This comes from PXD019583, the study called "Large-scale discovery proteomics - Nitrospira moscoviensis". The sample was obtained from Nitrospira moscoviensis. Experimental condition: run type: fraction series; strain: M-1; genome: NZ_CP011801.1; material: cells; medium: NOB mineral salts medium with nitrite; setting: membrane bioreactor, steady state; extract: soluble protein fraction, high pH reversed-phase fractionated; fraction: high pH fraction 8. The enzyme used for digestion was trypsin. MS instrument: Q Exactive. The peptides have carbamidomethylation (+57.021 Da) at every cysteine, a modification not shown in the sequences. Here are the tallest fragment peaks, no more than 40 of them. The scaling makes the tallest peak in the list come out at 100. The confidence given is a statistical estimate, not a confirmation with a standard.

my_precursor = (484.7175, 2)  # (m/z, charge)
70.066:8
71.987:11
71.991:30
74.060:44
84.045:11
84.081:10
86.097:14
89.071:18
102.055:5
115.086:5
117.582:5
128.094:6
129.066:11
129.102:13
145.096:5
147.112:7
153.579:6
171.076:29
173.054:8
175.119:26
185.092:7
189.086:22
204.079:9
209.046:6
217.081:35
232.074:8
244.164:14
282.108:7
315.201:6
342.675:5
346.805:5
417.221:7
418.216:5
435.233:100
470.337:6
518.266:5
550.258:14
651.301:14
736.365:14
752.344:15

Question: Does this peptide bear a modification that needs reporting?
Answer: No, none.

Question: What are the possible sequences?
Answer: {"TDTTDPYR": "99%"}

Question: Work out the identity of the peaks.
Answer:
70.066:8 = imm(P)
71.987:11 = ?
71.991:30 = ?
74.060:44 = a1
84.045:11 = ?
84.081:10 = ?
86.097:14 = ?
89.071:18 = ?
102.055:5 = ?
115.086:5 = ?
117.582:5 = ?
128.094:6 = ?
129.066:11 = ?
129.102:13 = ?
145.096:5 = ?
147.112:7 = ?
153.579:6 = ?
171.076:29 = ?
173.054:8 = ?
175.119:26 = y1
185.092:7 = ?
189.086:22 = a2
204.079:9 = ?
209.046:6 = ?
217.081:35 = b2
232.074:8 = ?
244.164:14 = ?
282.108:7 = ?
315.201:6 = ?
342.675:5 = ?
346.805:5 = ?
417.221:7 = y3-H2O
418.216:5 = ?
435.233:100 = y3
470.337:6 = ?
518.266:5 = ?
550.258:14 = y4
651.301:14 = y5
736.365:14 = ?
752.344:15 = y6

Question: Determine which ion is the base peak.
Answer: That peak, m/z 435.233, is y3: the last 3 residues (PYR), charge 1+.

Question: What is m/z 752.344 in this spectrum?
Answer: m/z 752.344 is assigned as y6, that is, the last 6 residues (TTDPYR), charge 1+.